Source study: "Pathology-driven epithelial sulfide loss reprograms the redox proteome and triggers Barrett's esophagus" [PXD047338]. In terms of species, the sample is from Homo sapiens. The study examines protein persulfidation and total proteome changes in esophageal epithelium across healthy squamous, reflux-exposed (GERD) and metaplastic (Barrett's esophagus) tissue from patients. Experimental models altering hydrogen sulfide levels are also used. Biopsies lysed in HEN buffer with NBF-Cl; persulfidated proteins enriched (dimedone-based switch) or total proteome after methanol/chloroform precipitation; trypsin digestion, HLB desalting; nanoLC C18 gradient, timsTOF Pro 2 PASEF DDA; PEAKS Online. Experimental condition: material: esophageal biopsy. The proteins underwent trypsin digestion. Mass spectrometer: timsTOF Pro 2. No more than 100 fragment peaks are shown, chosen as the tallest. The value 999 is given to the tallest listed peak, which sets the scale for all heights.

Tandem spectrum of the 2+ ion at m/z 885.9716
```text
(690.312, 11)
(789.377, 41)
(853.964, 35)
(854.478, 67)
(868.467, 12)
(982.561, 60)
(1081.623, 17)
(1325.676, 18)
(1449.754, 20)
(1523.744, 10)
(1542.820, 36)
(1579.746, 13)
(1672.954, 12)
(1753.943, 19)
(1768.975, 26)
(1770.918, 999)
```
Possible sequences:
* VEGEM(+15.99)KVPDVEIKGPK [60%]
Observed mass: 1769.929 Da
Peak identities:
  690.312 b6
  789.377 b7
  853.964 p-CH4SO++
  982.561 y9
  1081.623 y10
  1542.820 y14
  1770.918 p